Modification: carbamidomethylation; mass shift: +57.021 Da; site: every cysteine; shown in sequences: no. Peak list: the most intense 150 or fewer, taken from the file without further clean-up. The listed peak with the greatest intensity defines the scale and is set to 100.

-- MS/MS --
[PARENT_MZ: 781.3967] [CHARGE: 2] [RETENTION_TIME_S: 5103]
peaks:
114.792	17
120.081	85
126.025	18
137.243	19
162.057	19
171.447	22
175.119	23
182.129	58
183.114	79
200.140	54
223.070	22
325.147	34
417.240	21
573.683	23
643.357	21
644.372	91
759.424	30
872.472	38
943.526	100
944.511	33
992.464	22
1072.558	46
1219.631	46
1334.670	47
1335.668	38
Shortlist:
#1 QVDFEALDNLLER (confidence 99%)
Modifications: none; Molecular formula: C68H108N18O24; Theoretical neutral mass: 1560.7784 Da; Precursor error: +0.3 ppm; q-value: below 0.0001; Precursor neutral mass: 1560.779 Da; Stretches of unproven order: Q1-V2, L7-D8, N9-L10, L11-E12
Fragment ions: 175.119 (y_1) | 417.240 (y_3) | 644.372 (y_5) | 872.472 (y_7) | 943.526 (y_8) | 1072.558 (y_9) | 1219.631 (y_10) | 1334.670 (y_11) | 325.147 (b_3-H2O) | 200.140 (a_2) | 120.081 (imm F) | 1335.668 (y_11 iso1)

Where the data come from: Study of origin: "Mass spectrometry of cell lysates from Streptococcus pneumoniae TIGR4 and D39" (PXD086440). Organisms in this study: Streptococcus pneumoniae TIGR4 and Streptococcus pneumoniae D39. Sample conditions: strain: TIGR4; genotype: wild type; material: cell lysate; extract: size-exclusion fractions 4-5, >10 kDa, SDS-PAGE band. Enzyme used for proteolysis: trypsin. MS/MS acquired on Q Exactive HF.